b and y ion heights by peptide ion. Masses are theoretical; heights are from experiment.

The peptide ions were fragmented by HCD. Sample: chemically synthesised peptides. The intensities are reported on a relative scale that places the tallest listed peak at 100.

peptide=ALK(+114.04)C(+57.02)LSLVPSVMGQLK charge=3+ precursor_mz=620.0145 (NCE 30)
147.113 (3) [y1]
185.128 (2) [b2]
260.197 (2) [y2]
394.210 (2) [b6++]
427.266 (3) [b3]
430.239 (65) [y8++]
445.277 (7) [y4]
450.752 (4) [b7++]
479.773 (3) [y9++]
576.317 (14) [y5]
587.297 (2) [b4]
675.386 (11) [y6]
700.381 (5) [b5]
762.418 (17) [y7]
787.413 (10) [b6]
837.458 (1) [y14++]
859.471 (100) [y8]
900.497 (32) [b7]
958.539 (3) [y9]
999.566 (12) [b8]

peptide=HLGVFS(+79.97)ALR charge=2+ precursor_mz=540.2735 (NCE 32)
175.119 (16) [y1]
251.150 (100) [b2]
288.203 (2) [y2]
308.172 (6) [b3]
359.240 (7) [y3]
407.240 (7) [b4]
829.397 (19) [y7]
942.481 (8) [y8]

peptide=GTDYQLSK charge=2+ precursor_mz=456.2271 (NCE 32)
147.113 (20) [y1]
159.076 (35) [b2]
234.145 (53) [y2]
274.103 (5) [b3]
347.229 (44) [y3]
427.716 (3) [y7++]
475.287 (22) [y4]
638.351 (54) [y5]
753.378 (100) [y6]

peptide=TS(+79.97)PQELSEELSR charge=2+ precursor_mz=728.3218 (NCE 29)
175.119 (4) [y1]
262.151 (9) [y2]
269.053 (8) [b2]
375.235 (7) [y3]
494.165 (4) [b4]
504.278 (9) [y4]
545.772 (1) [y9++]
594.299 (100) [y10++]
623.207 (4) [b5]
633.320 (15) [y5]
720.352 (62) [y6]
833.436 (47) [y7]
962.479 (43) [y8]
1090.537 (29) [y9]
1187.590 (13) [y10]

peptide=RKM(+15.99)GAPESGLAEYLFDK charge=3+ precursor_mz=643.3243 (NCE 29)
147.113 (12) [y1]
262.140 (23) [y2]
280.652 (10) [b5++]
285.203 (1) [b2]
329.179 (11) [b6++]
393.700 (35) [b7++]
409.208 (34) [y3]
432.239 (3) [b3]
437.216 (21) [b8++]
443.221 (5) [y7++]
465.727 (44) [b9++]
489.260 (3) [b4]
499.763 (8) [y8++]
522.269 (58) [b10++]
557.787 (23) [b11++]
560.297 (42) [b5]
571.790 (2) [y10++]
622.309 (41) [b12++]
684.838 (26) [y12++]
685.356 (51) [y5]
703.840 (16) [b13++]
760.382 (10) [b14++]
786.393 (15) [b7]
814.398 (47) [y6]
833.917 (2) [b15++]
873.425 (5) [b8]
885.435 (100) [y7]
886.432 (32) [y16++]
891.430 (5) [b16++]
930.446 (21) [b9]
998.519 (12) [y8]
1043.530 (6) [b10]
1055.541 (24) [y9]
1114.567 (2) [b11]
1142.573 (28) [y10]
1243.610 (2) [b12]
1271.615 (5) [y11]
1368.668 (5) [y12]

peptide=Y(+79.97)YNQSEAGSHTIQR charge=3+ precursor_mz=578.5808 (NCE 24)
399.714 (7) [y7++]
407.100 (16) [b2]
435.233 (12) [y8++]
499.754 (11) [y9++]
517.309 (1) [y4]
521.143 (5) [b3]
543.270 (58) [y10++]
607.300 (33) [y11++]
649.202 (6) [b4]
654.368 (2) [y5]
664.321 (100) [y12++]
736.234 (2) [b5]
745.853 (12) [y13++]
798.422 (2) [y7]
869.459 (2) [y8]
1085.533 (2) [y10]

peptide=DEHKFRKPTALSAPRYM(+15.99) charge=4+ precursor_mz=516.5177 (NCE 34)
166.053 (4) [y1]
245.077 (3) [b2]
291.639 (35) [y4++]
327.157 (3) [y5++]
329.117 (3) [y2]
382.136 (11) [b3]
404.216 (5) [b10+++]
441.910 (11) [b11+++]
470.921 (6) [b12+++]
471.251 (6) [b7++]
485.218 (3) [y3]
494.600 (5) [b13+++]
510.231 (4) [b4]
570.301 (3) [b9++]
578.985 (2) [b15+++]
582.270 (100) [y4]
605.820 (20) [b10++]
633.339 (1) [b16+++]
653.308 (13) [y5]
662.362 (10) [b11++]
705.878 (14) [b12++]
740.340 (25) [y6]

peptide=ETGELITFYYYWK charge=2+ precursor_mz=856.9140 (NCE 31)
147.113 (12) [y1]
231.098 (11) [b2]
288.119 (25) [b3]
333.192 (42) [y2]
417.162 (20) [b4]
485.229 (8) [y6++]
496.255 (43) [y3]
530.246 (18) [b5]
643.330 (5) [b6]
659.319 (31) [y4]
744.377 (1) [b7]
822.382 (30) [y5]
969.451 (31) [y6]
1070.498 (100) [y7]
1183.582 (52) [y8]
1296.666 (21) [y9]
1482.730 (10) [y11]

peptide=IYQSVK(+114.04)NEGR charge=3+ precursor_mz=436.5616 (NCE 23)
175.119 (3) [y1]
181.095 (2) [y3++]
232.140 (12) [y2]
277.155 (22) [b2]
359.186 (25) [y5++]
361.183 (11) [y3]
405.213 (8) [b3]
408.720 (9) [y6++]
417.229 (3) [b6++]
452.236 (22) [y7++]
475.226 (38) [y4]
492.245 (4) [b4]
516.265 (45) [y8++]
591.314 (3) [b5]
597.797 (100) [y9++]
717.364 (14) [y5]
816.432 (4) [y6]
903.464 (15) [y7]

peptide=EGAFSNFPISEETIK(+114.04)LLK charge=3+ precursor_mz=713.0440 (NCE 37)
147.113 (37) [y1]
187.071 (35) [b2]
187.144 (11) [y3++]
258.108 (26) [b3]
260.197 (26) [y2]
373.281 (26) [y3]
405.177 (6) [b4]
606.252 (17) [b6]
615.419 (68) [y4]
692.906 (24) [y11++]
728.503 (29) [y5]
753.320 (16) [b7]
829.551 (42) [y6]
850.373 (4) [b8]
958.593 (31) [y7]
1087.636 (25) [y8]
1174.668 (100) [y9]
1287.752 (19) [y10]
1384.805 (35) [y11]

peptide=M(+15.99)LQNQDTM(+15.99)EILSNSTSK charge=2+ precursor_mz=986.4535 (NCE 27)
147.113 (2) [y1]
234.145 (14) [y2]
261.127 (31) [b2]
335.193 (14) [y3]
389.185 (49) [b3]
422.225 (28) [y4]
503.228 (19) [b4]
536.267 (32) [y5]
623.299 (100) [y6]
631.287 (27) [b5]
735.343 (2) [y13++]
736.384 (85) [y7]
746.314 (11) [b6]
792.365 (6) [y14++]
849.468 (20) [y8]
856.394 (16) [y15++]
912.936 (2) [y16++]
994.397 (2) [b8]
1123.439 (7) [b9]
1125.546 (16) [y10]
1226.593 (21) [y11]
1236.524 (12) [b10]
1341.620 (40) [y12]
1349.608 (8) [b11]
1469.679 (16) [y13]
1583.722 (32) [y14]
1711.780 (5) [y15]

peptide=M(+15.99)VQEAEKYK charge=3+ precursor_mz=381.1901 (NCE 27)
147.113 (55) [y1]
219.639 (26) [y3++]
247.111 (15) [b2]
310.176 (100) [y2]
319.679 (69) [y5++]
438.271 (70) [y3]
448.230 (51) [y7++]
497.764 (47) [y8++]
567.314 (80) [y4]
638.351 (56) [y5]
767.393 (57) [y6]